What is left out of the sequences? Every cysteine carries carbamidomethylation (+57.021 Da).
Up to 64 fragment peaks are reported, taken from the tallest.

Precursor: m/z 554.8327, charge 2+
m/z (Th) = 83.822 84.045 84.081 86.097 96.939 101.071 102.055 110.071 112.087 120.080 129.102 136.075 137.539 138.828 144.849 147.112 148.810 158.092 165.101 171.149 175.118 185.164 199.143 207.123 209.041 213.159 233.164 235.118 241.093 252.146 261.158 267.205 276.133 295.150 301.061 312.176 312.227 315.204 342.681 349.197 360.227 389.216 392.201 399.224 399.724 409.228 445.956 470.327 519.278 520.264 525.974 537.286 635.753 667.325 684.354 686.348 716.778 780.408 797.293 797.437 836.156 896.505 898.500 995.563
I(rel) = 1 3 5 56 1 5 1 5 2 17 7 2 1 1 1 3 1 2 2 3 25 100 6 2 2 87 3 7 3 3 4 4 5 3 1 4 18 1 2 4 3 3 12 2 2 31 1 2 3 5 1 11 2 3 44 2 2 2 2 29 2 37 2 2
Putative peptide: LVVLFQPHR
P(correct): 99%
Monoisotopic mass: 1107.6553 Da | Mass error: -4.0 ppm | Explained intensity: 90% | Backbone bonds with an ion: 7 of 8 | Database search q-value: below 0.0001 | Species: Nitrospira moscoviensis
Annotated peaks:
84.045: Imm-Q-NH3
86.097: Imm-L/I
101.071: Imm-Q
110.071: Imm-H
112.087: Imm-R-NH3
120.080: Imm-F
158.092: y1-NH3
171.149: internal VV-CO
175.118: y1
185.164: a2
199.143: internal VV
207.123: internal PH-CO
213.159: b2
233.164: internal LF-CO
235.118: internal PH
261.158: internal LF
276.133: internal FQ
295.150: y2-NH3
312.176: y2
312.227: b3
342.681: y5²⁺
360.227: internal VLF
389.216: internal LFQ
392.201: y3-NH3
399.224: y6²⁺
399.724: y6²⁺ isotope
409.228: y3
519.278: y4-H2O
520.264: y4-NH3
537.286: y4
667.325: y5-NH3
684.354: y5
780.408: y6-NH3
797.437: y6
896.505: y7

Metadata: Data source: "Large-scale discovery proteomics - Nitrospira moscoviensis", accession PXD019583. In terms of species, the sample is from Nitrospira moscoviensis. Protease for the digest: trypsin. MS instrument: Q Exactive.